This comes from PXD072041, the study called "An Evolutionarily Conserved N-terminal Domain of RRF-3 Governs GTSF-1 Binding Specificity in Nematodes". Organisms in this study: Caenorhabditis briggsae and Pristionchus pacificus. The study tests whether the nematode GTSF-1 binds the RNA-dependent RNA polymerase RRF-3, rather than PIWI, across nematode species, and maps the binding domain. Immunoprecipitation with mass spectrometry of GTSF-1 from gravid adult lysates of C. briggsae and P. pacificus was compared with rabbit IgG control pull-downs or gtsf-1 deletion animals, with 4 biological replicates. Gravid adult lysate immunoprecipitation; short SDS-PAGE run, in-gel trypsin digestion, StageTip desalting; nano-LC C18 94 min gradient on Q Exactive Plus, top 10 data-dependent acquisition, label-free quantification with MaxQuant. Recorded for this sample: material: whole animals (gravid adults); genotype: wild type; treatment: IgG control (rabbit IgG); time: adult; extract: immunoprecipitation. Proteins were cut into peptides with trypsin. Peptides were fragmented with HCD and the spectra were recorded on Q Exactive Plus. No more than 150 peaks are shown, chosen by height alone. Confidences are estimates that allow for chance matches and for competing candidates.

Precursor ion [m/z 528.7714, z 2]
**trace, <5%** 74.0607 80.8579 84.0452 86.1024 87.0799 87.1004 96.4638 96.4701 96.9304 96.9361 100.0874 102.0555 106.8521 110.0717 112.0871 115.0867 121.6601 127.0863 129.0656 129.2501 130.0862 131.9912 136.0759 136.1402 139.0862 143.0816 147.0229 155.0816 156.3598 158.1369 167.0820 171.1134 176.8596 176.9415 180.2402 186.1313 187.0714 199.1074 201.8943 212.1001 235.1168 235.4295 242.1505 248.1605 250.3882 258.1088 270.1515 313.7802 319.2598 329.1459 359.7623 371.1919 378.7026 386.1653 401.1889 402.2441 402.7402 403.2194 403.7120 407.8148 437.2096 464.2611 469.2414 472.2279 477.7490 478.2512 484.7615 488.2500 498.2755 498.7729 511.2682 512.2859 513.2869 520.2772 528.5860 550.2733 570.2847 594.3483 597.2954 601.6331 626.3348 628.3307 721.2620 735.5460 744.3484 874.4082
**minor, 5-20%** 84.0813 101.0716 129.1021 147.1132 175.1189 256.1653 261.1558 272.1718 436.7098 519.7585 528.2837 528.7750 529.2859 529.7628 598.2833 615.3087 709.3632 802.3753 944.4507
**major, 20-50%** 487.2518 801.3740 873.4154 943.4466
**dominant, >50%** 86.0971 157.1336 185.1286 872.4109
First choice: IAAGEQPEGGK
Posterior probability: 0.99
Also possible: none in contention
Formula: C44H73N13O17 | Theoretical neutral mass: 1055.5247 Da | Explained intensity: 70% | Backbone bonds with an ion: 8 of 10 | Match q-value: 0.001 | Source protein: Del-6 (WBGene00107628, A0A2A6C7B3) | Protein's organism: Pristionchus pacificus | Observed mass: 1055.528 Da
Fragment matches: y1 (147.1132); y3 (261.1558); y5 (487.2518); y6 (615.3087); y7 (744.3484); y8 (801.3740); y8^2 (401.1889); y9 (872.4109); y9^2 (436.7098); y10 (943.4466); y10^2 (472.2279); b2 (185.1286); b3 (256.1653); b6 (570.2847); y1-H2O (129.1021); y1-NH3 (130.0862); y5-H2O (469.2414); y6-H2O (597.2954); y6-NH3 (598.2833); a2 (157.1336); parent-H2O^2 (519.7585); internal AA-CO (115.0867); internal AG (129.0656); internal AA (143.0816); internal GE (187.0714); internal EQ (258.1088); internal AAGE (329.1459); internal AGEQ (386.1653); immonium E-H2O (84.0452); immonium K-NH3 (84.0813); immonium L/I (86.0971); immonium Q (101.0716); immonium E (102.0555); immonium L/I iso1 (87.1004); a2 iso1 (158.1369); b2 iso1 (186.1313); y9^2 iso1 (437.2096); y8 iso1 (802.3753); y9 iso1 (873.4154); y10 iso1 (944.4507)